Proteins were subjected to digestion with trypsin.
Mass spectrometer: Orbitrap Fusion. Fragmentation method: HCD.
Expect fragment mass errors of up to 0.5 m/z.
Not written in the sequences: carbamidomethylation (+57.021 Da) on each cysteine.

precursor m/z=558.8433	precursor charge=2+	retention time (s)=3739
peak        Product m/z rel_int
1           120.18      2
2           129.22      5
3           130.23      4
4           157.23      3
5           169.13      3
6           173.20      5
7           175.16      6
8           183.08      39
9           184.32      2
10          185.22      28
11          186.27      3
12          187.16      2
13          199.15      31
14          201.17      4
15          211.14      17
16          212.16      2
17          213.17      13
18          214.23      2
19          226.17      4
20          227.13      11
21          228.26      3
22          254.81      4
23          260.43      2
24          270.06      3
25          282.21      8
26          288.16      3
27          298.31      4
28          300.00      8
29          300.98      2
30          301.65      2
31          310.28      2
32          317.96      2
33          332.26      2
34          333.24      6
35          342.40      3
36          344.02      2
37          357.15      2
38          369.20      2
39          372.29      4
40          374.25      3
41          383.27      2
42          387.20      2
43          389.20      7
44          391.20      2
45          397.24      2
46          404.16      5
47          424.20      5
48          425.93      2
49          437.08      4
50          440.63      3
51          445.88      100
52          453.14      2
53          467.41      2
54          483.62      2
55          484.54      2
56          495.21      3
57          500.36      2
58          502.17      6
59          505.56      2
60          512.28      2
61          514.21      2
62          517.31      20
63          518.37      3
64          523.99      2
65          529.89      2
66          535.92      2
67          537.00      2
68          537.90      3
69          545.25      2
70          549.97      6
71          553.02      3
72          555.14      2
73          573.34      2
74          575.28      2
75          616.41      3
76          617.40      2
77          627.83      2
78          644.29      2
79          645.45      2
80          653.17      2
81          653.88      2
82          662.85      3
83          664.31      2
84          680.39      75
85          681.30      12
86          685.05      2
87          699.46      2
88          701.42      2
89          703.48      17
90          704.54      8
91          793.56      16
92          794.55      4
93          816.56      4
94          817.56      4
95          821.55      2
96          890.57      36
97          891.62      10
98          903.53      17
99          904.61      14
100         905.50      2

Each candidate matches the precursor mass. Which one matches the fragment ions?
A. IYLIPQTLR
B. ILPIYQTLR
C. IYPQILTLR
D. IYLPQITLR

B

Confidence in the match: high, 99%
Peak annotations: 175.16 -> y1, 288.16 -> y2, 389.20 -> y3, 517.31 -> y4, 680.39 -> y5, 793.56 -> y6, 890.57 -> y7, 445.88 -> y7 2+, 227.13 -> b2, 372.29 -> y3-NH3, 199.15 -> a2, 518.37 -> y4 isotope, 681.30 -> y5 isotope, 794.55 -> y6 isotope, 891.62 -> y7 isotope